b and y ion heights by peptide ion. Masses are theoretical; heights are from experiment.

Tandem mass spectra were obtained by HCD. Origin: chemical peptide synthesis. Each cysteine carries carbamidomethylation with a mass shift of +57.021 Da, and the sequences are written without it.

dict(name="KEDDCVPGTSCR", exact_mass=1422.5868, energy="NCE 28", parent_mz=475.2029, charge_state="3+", data={175.119: (2, "y_1"), 258.145: (1, "b_2"), 324.618: (3, "b_5++"), 339.155: (79, "y_6++"), 373.172: (3, "b_3"), 422.182: (5, "y_3"), 488.199: (8, "b_4"), 523.229: (7, "y_4"), 580.251: (26, "y_5"), 648.229: (50, "b_5"), 677.304: (100, "y_6"), 747.298: (26, "b_6")})

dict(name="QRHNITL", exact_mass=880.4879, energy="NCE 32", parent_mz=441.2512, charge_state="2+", data={132.102: (12, "y_1"), 233.150: (33, "y_2"), 268.638: (100, "b_4++"), 285.167: (12, "b_2"), 325.180: (26, "b_5++"), 375.704: (12, "b_6++"), 422.226: (36, "b_3"), 536.269: (77, "b_4"), 597.336: (2, "y_5"), 649.353: (24, "b_5"), 750.401: (4, "b_6")})

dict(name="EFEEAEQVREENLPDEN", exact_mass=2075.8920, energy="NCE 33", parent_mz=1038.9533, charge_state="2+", data={133.061: (8, "y_1"), 262.103: (11, "y_2"), 277.118: (12, "b_2"), 377.130: (9, "y_3"), 406.161: (8, "b_3"), 474.183: (100, "y_4"), 535.203: (3, "b_4"), 587.267: (8, "y_5"), 606.241: (5, "b_5"), 688.802: (1, "b_11++"), 735.283: (3, "b_6"), 863.342: (2, "b_7"), 962.410: (2, "b_8"), 1115.496: (13, "y_9"), 1118.511: (4, "b_9"), 1214.565: (7, "y_10"), 1247.554: (3, "b_10"), 1342.623: (5, "y_11"), 1376.596: (7, "b_11"), 1471.666: (6, "y_12"), 1490.639: (19, "b_12"), 1542.703: (5, "y_13"), 1603.724: (24, "b_13"), 1671.746: (2, "y_14"), 1815.803: (2, "b_15")})

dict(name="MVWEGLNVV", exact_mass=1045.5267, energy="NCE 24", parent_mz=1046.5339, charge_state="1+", data={417.195: (3, "b_3"), 444.282: (1, "y_4"), 501.303: (3, "y_5"), 546.238: (10, "b_4"), 603.260: (10, "b_5"), 630.346: (10, "y_6"), 716.344: (29, "b_6"), 816.425: (26, "y_7"), 830.387: (29, "b_7"), 929.455: (100, "b_8")})

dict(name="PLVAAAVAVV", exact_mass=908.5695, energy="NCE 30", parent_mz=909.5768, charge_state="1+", data={211.144: (26, "b_2"), 310.213: (41, "b_3"), 381.250: (38, "b_4"), 452.287: (55, "b_5"), 523.324: (100, "b_6"), 622.392: (43, "b_7"), 693.429: (39, "b_8"), 792.498: (5, "b_9")})

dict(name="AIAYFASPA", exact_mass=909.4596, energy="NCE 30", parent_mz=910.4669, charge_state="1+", data={185.128: (28, "b_2"), 187.108: (74, "y_2"), 256.166: (100, "b_3"), 274.140: (34, "y_3"), 419.229: (33, "b_4"), 566.297: (15, "b_5"), 637.334: (14, "b_6"), 724.366: (10, "b_7")})

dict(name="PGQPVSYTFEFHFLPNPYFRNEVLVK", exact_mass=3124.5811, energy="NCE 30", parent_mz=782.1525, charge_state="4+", data={147.113: (22, "y_1"), 155.081: (16, "b_2"), 246.181: (14, "y_2"), 283.140: (100, "b_3"), 359.265: (5, "y_3"), 380.193: (8, "b_4"), 458.334: (6, "y_4"), 479.261: (5, "b_5"), 566.293: (1, "b_6"), 625.009: (8, "y_15+++"), 632.856: (2, "y_10++"), 695.825: (2, "b_12++"), 729.357: (2, "b_7"), 738.404: (32, "y_12++"), 769.359: (6, "b_13++"), 794.946: (17, "y_13++"), 799.751: (7, "y_19+++"), 825.901: (2, "b_14++"), 830.404: (2, "b_8"), 854.106: (5, "y_20+++"), 868.480: (21, "y_14++"), 883.116: (20, "y_21+++"), 916.139: (4, "y_22+++"), 923.115: (3, "b_23+++"), 937.010: (12, "y_15++"), 948.490: (57, "y_23+++"), 1010.544: (12, "y_16++"), 1075.065: (5, "y_17++"), 1148.599: (8, "y_18++"), 1199.123: (9, "y_19++"), 1264.705: (5, "y_10"), 1280.655: (6, "y_20++"), 1324.171: (16, "y_21++"), 1422.231: (3, "y_23++"), 1475.801: (9, "y_12")})

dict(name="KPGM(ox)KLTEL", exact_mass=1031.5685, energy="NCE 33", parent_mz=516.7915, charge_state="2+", data={132.102: (35, "y_1"), 226.155: (32, "b_2"), 261.145: (13, "y_2"), 283.176: (2, "b_3"), 336.199: (5, "b_6++"), 362.192: (12, "y_3"), 386.723: (13, "b_7++"), 430.212: (39, "b_4"), 451.244: (42, "b_8++"), 452.744: (65, "y_8++"), 475.276: (2, "y_4"), 558.307: (14, "b_5"), 603.371: (14, "y_5"), 671.391: (22, "b_6"), 750.407: (5, "y_6"), 772.439: (22, "b_7"), 807.428: (28, "y_7"), 901.481: (14, "b_8"), 904.481: (100, "y_8")})

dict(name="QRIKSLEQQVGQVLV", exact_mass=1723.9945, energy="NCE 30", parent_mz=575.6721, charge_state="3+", data={118.086: (13, "y_1"), 231.170: (29, "y_2"), 398.251: (5, "b_3"), 492.285: (3, "b_8++"), 526.346: (3, "b_4"), 556.315: (16, "b_9++"), 605.849: (25, "b_10++"), 634.359: (22, "b_11++"), 698.389: (100, "b_12++"), 747.923: (56, "b_13++"), 804.465: (4, "b_14++"), 855.505: (3, "b_7"), 983.563: (3, "b_8"), 1111.622: (3, "b_9"), 1210.690: (2, "b_10"), 1267.712: (1, "b_11")})

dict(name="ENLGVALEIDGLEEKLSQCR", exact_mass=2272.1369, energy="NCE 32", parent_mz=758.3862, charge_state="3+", data={175.119: (5, "y_1"), 244.093: (57, "b_2"), 335.150: (5, "y_2"), 357.177: (11, "b_3"), 414.198: (9, "b_4"), 460.735: (1, "y_7++"), 463.208: (6, "y_3"), 513.267: (6, "b_5"), 525.256: (2, "y_8++"), 550.240: (28, "y_4"), 581.798: (1, "y_9++"), 584.304: (2, "b_6"), 610.309: (31, "y_10++"), 663.324: (21, "y_5"), 667.822: (18, "y_11++"), 724.364: (31, "y_12++"), 788.885: (37, "y_13++"), 791.419: (16, "y_6"), 845.427: (48, "y_14++"), 880.946: (100, "y_15++"), 920.462: (17, "y_7"), 930.480: (13, "y_16++"), 958.991: (41, "y_17++"), 1015.533: (10, "y_18++"), 1049.504: (20, "y_8"), 1162.589: (4, "y_9"), 1219.610: (20, "y_10"), 1334.637: (22, "y_11"), 1447.721: (10, "y_12"), 1576.764: (6, "y_13")})